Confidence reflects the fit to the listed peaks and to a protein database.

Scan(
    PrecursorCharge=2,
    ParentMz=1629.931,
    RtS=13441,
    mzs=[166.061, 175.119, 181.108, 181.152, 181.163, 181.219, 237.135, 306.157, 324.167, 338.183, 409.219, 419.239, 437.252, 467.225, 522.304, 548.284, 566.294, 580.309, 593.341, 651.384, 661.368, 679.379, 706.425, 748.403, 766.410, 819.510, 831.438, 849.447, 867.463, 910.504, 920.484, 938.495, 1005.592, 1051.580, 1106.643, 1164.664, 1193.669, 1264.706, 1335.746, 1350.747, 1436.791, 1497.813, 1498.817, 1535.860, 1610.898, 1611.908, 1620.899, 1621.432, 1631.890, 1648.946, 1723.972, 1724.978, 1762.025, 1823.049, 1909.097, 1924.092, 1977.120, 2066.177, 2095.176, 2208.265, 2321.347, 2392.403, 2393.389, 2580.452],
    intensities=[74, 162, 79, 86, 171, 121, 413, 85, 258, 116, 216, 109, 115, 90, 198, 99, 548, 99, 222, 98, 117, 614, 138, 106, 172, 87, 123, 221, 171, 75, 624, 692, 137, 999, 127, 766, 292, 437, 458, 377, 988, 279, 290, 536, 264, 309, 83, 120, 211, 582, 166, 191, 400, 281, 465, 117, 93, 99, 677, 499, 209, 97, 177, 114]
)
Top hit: VHSLEISTAIIWFILVTAASTWLLALAYR (confidence 0.99)
Theoretical neutral mass: 3257.8216 Da | Matched intensity: 93% | Species: Bombyx mori | Observed mass: 3257.847 Da
Annotated peaks: b10 1051.580, y13 1436.791, b11 1164.664, b9 938.495, y18 2095.176, b9-H2O 920.484, b6 679.379, y15 1648.946, b5 566.294, y14 1535.860, y19 2208.265, y17 1909.097, y12 1335.746, y11 1264.706, b2 237.135, y16 1762.025, b12 1350.747, b14 M+1 1611.908, y10 1193.669, b13 M+1 1498.817, b16 1823.049, b13 1497.813, b14 1610.898, b3 324.167, y5 593.341, b8-H2O 849.447, y3 409.219, y20 2321.347, y4 522.304, b15 M+1 1724.978, y21 M+1 2393.389, b7 766.410, b8 867.463, b15 1723.972, y1 175.119, y6 706.425, y8 1005.592, y9 1106.643, b17 1924.092, b6-H2O 661.368, y2 338.183, b4 437.252, y23 2580.452, b4-H2O 419.239, b7-H2O 748.403, b19 2066.177, b5-H2O 548.284, a6 651.384, y21 2392.403, b18-H2O 1977.120, internal HSLE 467.225, y7 819.510, b3-H2O 306.157, a9 910.504

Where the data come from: This sample is of Bombyx mori origin. The digestion used trypsin. How were the spectra acquired? On Q Exactive HF, using HCD.